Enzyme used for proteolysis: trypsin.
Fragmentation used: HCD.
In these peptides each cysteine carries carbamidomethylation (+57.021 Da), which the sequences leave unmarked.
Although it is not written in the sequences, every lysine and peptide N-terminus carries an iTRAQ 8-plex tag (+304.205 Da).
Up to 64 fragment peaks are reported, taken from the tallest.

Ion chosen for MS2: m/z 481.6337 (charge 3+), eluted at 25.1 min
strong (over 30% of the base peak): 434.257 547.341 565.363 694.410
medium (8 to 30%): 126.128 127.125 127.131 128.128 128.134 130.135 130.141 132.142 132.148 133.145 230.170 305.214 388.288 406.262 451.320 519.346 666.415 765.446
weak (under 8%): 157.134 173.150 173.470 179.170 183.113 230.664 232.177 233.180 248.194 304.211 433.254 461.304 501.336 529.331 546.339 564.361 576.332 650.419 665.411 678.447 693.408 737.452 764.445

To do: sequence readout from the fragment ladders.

In neutral form, the 3+ precursor at m/z 481.6337 has a mass of 1441.879 Da.

y ladder from the C-terminus, baseline water + proton = 19.018:
y1 451.320: +432.302 = K(+304.21)
y2 565.363: +114.043 = N
y3 678.447: +113.084 = L/I
End of the y ladder to MH+: 764.44 = a gap (residues unknown)

The b ions, taken from the N-terminus, build up from a proton (1.007):
b1 434.257: +433.250 = E with the terminal +304.21
b2 547.341: +113.084 = L/I
b3 694.410: +147.069 = F
b4 765.446: +71.036 = A
How far from the last b ion to MH+ minus water? 659.43 = a gap (residues unknown)

It matches ELFAINK, which is 1441.875 Da by calculation. Note that the steps do not separate L from I.

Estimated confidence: confident, 99%
Peak assignments:
- tag ion, 305.214
- a1+, 406.262
- b1+, 434.257
- y1+, 451.320
- a2+, 519.346
- b2-H2O+, 529.331
- b2+, 547.341
- y2+, 565.363
- a3+, 666.415
- y3+, 678.447
- b3+, 694.410
- a4+, 737.452
- b4+, 765.446